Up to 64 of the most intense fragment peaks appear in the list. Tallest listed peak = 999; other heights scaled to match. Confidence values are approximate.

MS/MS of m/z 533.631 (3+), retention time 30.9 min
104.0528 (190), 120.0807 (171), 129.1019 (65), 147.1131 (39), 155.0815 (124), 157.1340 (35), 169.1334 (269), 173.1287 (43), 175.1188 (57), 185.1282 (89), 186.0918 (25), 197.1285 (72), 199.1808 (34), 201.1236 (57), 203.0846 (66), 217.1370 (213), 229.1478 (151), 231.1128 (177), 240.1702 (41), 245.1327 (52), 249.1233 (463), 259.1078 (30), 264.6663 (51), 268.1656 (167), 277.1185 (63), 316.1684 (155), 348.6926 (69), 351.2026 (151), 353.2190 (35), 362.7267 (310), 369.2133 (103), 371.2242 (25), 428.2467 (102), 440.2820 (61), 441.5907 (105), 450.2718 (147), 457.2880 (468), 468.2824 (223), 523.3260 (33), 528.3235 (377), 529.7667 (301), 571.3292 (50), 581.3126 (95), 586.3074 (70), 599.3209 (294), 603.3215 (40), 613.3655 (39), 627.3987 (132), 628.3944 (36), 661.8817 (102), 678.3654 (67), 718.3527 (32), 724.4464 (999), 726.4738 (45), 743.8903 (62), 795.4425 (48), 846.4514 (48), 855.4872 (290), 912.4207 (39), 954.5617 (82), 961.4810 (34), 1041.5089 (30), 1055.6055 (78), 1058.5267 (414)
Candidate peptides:
  EFPGLTVMPVAPGKR 99%
Calculated mass: 1597.8650 Da
Share of listed intensity explained: 65%
Protein: Thioredoxin domain-containing protein (Amuc_1635, B2UM11)
Residues: 281-295
Taxon: Akkermansia muciniphila
Measured neutral mass: 1597.871 Da
Residues the ladder does not order: E1-F2, P3-L5, P12-K14
Marked peaks: 175.12: y_1, 457.29: y_4, 229.15: y_4 2+, 528.32: y_5, 264.67: y_5 2+, 627.40: y_6, 724.45: y_7, 362.73: y_7 2+, 855.49: y_8, 428.25: y_8 2+, 954.56: y_9, 1055.61: y_10, 661.88: y_13 2+, 441.59: y_13 3+, 277.12: b_2, 259.11: b_2-H2O, 249.12: a_2, 155.08: int. PG, 169.13: int. PV-CO, 173.13: int. TV-CO, 197.13: int. PV, 201.12: int. TV, 268.17: int. PGL, 369.21: int. PGLT, 468.28: int. PGLTV, 599.32: int. PGLTVM, 104.05: imm M, 120.08: imm F
Probable second peptide in the scan: IMALIPDKDWNGVK, charge 3, m/z 533.96; its peaks: 147.11: y_1, 245.13: b_2, 316.17: b_3, 603.32: y_5, 718.35: y_6, 846.45: y_7, 1058.53: y_9

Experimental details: Organism: Akkermansia muciniphila ATCC BAA-835. Sample details: strain: MucT (ATCC BAA-835); material: cells; medium: basal medium; treatment: vehicle control; time: 12 h. Protease for the digest: trypsin. Instrument: Orbitrap Exploris 480 (fragmentation by HCD).